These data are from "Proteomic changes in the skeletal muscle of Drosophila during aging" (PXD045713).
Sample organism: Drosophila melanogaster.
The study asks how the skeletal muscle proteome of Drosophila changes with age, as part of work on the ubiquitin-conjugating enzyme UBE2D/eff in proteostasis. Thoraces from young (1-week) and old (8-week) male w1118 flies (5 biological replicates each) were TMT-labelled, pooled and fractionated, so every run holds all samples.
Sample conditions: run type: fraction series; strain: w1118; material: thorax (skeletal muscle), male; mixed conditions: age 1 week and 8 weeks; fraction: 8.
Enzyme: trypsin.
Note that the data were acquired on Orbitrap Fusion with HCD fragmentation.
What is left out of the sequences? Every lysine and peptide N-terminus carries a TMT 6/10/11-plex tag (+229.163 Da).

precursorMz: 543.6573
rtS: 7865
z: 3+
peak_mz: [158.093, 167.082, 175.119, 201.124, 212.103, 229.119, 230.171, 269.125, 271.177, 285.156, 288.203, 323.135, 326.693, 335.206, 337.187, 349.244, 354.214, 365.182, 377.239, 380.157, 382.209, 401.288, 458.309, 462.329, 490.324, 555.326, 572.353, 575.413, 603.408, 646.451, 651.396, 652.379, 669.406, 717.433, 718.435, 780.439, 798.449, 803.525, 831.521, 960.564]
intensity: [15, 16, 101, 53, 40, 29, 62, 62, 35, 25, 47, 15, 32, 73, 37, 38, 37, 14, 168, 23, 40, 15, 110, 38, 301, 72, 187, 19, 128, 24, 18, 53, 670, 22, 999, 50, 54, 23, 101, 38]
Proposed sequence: FLIDIEPNGLLR
Probability: 0.99
Other possibilities: none
Molecular formula: C73[13C]4H126N17[15N]O20
Precursor error: +0.0 ppm
Share of listed intensity explained: 95%
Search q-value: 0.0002
Organism: Drosophila melanogaster
Observed mass: 1627.950 Da
Residues whose order the peaks leave open: none
Ions assigned:
175.12,y1
288.20,y2
401.29,y3
458.31,y4
572.35,y5
669.41,y6
335.21,y6++
798.45,y7
377.24,b1
490.32,b2
603.41,b3
718.44,b4
831.52,b5
960.56,b6
158.09,y1-NH3
271.18,y2-NH3
555.33,y5-NH3
652.38,y6-NH3
326.69,y6-NH3++
780.44,y7-H2O
349.24,a1
462.33,a2
575.41,a3
803.53,a5
201.12,int(ID-CO)
212.10,int(PN)
229.12,int(ID)
269.13,int(PNG)
285.16,int(NGL)
382.21,int(PNGL)
230.17,intact tag